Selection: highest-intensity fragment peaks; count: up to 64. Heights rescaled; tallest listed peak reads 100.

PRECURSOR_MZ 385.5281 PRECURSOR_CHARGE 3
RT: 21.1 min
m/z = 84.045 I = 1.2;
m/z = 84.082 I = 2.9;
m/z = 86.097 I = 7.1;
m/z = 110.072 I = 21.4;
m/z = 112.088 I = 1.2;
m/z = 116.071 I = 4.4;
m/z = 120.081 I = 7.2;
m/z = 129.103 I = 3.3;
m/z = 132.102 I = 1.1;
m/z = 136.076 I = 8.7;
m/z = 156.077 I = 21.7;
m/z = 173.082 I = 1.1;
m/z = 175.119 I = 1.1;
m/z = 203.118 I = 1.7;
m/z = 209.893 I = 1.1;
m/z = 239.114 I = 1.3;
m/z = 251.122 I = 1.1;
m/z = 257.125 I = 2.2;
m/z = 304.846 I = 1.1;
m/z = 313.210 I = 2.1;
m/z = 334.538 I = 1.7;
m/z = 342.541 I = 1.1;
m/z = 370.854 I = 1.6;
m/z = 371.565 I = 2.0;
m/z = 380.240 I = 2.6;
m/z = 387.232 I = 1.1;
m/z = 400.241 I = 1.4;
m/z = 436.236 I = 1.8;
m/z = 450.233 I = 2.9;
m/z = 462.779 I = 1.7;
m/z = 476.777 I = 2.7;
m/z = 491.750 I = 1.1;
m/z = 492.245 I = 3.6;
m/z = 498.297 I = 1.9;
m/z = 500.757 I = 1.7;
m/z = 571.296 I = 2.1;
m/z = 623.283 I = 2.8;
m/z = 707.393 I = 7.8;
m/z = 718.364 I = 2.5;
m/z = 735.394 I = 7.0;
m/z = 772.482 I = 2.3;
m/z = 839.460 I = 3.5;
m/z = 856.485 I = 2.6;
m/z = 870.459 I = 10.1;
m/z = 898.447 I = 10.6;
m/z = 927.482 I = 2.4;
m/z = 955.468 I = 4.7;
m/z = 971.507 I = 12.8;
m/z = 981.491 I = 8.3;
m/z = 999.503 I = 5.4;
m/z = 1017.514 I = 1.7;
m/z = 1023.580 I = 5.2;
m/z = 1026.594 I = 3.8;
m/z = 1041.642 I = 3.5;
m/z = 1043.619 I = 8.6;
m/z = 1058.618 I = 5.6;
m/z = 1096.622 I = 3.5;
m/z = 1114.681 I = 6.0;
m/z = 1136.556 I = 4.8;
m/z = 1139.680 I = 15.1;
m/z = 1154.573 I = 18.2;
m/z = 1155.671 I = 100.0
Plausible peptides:
1) RRSTSFYTH, almost certain
Molecular formula: C50H75N17O15 | Calculated monoisotopic mass: 1153.5629 Da | Precursor error: -0.3 ppm | Backbone bonds with an ion: 5 of 8 | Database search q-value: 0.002 | Protein: Solute carrier family 12 member 8 (SLC12A8, A0AV02) | Residues: 583-591 | Observed mass: 1153.562 Da | Residues the ladder does not order: T4-F6
Peaks accounted for:
immonium H	110.072
immonium R-NH3	112.088
immonium F	120.081
immonium Y	136.076
y1	156.077
y2-H2O	239.114
y2	257.125
b2	313.210
b3	400.241
b5-NH3	571.296
a6	707.393
b6-NH3	718.364
b6	735.394
a7	870.459
b7	898.447
a8	971.507
b8-H2O	981.491
b8	999.503
precursor	1154.573

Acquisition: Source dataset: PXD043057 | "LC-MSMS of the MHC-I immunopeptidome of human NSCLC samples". Taxonomy: Homo sapiens. Sample details: material: lung tumor tissue; clinical group: non-small cell lung carcinoma; extract: MHC class I immunoprecipitation (W6/32), eluted peptides. There was no protease digestion in this experiment. The mass spectrometer used for acquisition was orbitrap.